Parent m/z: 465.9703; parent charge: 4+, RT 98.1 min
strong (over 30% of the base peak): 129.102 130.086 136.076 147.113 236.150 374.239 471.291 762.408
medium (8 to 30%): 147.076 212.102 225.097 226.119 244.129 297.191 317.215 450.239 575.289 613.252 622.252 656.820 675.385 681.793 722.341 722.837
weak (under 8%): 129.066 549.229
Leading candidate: SSDKMYYSHSGFPGGIK, 0.99
Monoisotopic mass: 1859.8512 Da
Mass error: +0.5 ppm
Share of listed intensity explained: 92%
Fragment assignments: y1-H2O at 129.102; y5 at 471.291; y4 at 374.239; imm(Y) at 136.076; y5(2+) at 236.150; y8 at 762.408; y1 at 147.113; y1-NH3 at 130.086; a2 at 147.076; internal-DK at 244.129; y9(2+) at 450.239; internal-PGG at 212.102; y11(2+) at 575.289; b11-H2O(2+) at 613.252; y13(2+) 13C at 722.837; y7 at 675.385; y13(2+) at 722.341; internal-SH at 225.097; y12(2+) at 656.820; b11(2+) at 622.252; y3 at 317.215; b5 at 549.229

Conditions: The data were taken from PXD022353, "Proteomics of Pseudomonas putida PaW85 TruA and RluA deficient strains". The origin of the sample is Pseudomonas putida KT2440. Recorded for this sample: strain: PaW85 (KT2440 isogenic); material: whole cells; genotype: wild type; medium: M9 glucose + casamino acids; time: mid-log phase. Proteins were proteolysed with trypsin. Mass spectrometer used: LTQ Orbitrap XL.